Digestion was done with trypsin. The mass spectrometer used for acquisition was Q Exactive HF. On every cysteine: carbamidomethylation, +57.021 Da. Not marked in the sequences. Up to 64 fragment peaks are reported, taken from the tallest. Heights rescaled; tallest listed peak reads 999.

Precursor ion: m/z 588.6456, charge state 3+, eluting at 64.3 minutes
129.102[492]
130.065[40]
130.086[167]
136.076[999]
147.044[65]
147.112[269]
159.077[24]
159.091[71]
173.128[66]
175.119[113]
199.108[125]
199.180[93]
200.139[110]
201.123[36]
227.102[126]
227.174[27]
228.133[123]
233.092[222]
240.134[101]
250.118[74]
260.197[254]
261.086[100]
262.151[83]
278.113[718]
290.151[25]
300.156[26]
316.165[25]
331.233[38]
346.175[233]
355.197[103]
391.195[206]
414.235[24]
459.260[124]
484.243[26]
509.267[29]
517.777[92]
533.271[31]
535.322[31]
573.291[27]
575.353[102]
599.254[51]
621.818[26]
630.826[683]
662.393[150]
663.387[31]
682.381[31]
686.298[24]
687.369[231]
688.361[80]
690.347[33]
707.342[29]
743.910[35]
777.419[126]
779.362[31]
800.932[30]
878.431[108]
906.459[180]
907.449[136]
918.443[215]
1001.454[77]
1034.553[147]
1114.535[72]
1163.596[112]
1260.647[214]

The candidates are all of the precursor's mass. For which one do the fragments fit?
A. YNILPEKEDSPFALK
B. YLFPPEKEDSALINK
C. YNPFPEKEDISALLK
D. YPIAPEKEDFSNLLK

Answer: A (YNILPEKEDSPFALK).

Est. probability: 99%
Fragment matches:
- y1, 147.11
- y2, 260.20
- y3, 331.23
- y5, 575.35
- y6, 662.39
- y7, 777.42
- y8, 906.46
- y9, 1034.55
- y9++, 517.78
- y10, 1163.60
- y11, 1260.65
- y11++, 630.83
- y12++, 687.37
- y13++, 743.91
- y14++, 800.93
- b2, 278.11
- b3, 391.20
- y1-H2O, 129.10
- y1-NH3, 130.09
- y9-NH3++, 509.27
- y10-H2O++, 573.29
- y11-H2O++, 621.82
- b2-NH3, 261.09
- a2, 250.12
- int(PE-CO), 199.11
- int(IL-CO), 199.18
- int(NI-CO), 200.14
- int(PE), 227.10
- int(IL), 227.17
- int(NI), 228.13
- int(PFA), 316.17
- int(PEK), 355.20
- int(PEKE), 484.24
- int(PEKEDS), 686.30
- imm(Y), 136.08